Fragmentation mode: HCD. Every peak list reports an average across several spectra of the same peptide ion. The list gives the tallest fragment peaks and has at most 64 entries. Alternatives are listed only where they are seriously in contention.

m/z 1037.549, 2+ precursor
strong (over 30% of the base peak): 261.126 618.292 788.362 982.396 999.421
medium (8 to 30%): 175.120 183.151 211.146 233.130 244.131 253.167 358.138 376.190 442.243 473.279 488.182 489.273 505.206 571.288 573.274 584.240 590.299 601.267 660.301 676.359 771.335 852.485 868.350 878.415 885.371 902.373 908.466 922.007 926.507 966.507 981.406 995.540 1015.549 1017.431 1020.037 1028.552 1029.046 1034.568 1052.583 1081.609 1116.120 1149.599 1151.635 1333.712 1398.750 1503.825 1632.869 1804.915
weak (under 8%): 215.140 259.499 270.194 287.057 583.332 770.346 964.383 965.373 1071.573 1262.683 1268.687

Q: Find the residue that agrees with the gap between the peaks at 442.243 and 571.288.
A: Here the gap is 129.045, a match for glutamate (E) with its residue mass of 129.043.

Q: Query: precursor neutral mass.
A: A neutral mass of 2073.083 Da follows from (m/z − 1.00728) × 2.

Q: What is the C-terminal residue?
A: R (arginine).

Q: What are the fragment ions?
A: y1 (175.12), b4 (442.24), precursor-NH3++ (1029.05), y14 (1632.87), y11 (1333.71), y13 (1503.83), precursor-H2O++ (1028.55), b5 (571.29), y5 (676.36), b13 (1398.75), y16 (1804.92), y9 (1149.60), b2-NH3 (253.17), y10 (1262.68), b2 (270.19)

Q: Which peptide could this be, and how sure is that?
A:
1) LRGDEAVALLQMTPFAWR, high, 99%

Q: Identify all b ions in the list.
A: b2, b4, b5 and b13.